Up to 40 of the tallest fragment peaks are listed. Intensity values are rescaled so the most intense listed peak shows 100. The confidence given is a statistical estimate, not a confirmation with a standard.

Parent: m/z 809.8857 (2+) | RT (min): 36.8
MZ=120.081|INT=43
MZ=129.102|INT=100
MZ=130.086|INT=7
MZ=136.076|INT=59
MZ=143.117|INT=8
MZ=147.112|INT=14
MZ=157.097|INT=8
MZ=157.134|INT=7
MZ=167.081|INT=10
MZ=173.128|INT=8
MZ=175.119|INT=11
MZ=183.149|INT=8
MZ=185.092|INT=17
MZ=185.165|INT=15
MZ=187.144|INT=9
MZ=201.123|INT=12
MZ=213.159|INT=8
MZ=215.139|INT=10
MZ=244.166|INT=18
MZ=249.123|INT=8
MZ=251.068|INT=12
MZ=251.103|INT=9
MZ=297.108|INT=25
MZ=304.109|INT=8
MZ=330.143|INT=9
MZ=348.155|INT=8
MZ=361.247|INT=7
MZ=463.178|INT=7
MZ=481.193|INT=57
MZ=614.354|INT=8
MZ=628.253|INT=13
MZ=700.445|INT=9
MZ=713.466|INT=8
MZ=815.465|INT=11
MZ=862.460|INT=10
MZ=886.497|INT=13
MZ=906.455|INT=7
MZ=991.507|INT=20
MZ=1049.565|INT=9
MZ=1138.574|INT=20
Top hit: LTGKDVTFEFPSYD
Confidence in the match: 90%
Molecular formula: C75H107N15O25
Monoisotopic mass: 1617.7563 Da
Bond coverage: 6 of 13
Peak identities:
  297.108 y2
  481.193 y4
  215.139 b2
  614.354 b6
  862.460 b8
  991.507 b9
  1138.574 b10
  463.178 y4-H2O
  187.144 a2
  244.166 a3
  157.097 int(PS-CO)
  167.081 int(PS-H2O)
  173.128 int(VT-CO)
  185.092 int(PS)
  201.123 int(VT)
  249.123 int(TF)
  251.103 int(SY)
  330.143 int(PSY-H2O)
  348.155 int(PSY)
  120.081 imm F
  136.076 imm Y

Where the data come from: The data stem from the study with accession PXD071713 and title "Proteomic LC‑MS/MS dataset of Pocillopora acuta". Sample organism: Pocillopora acuta. Conditions of this sample: material: whole larvae (pool of 10); time: planula larva. Peptides were produced with trypsin as the protease. Instrument: Q Exactive HF, HCD.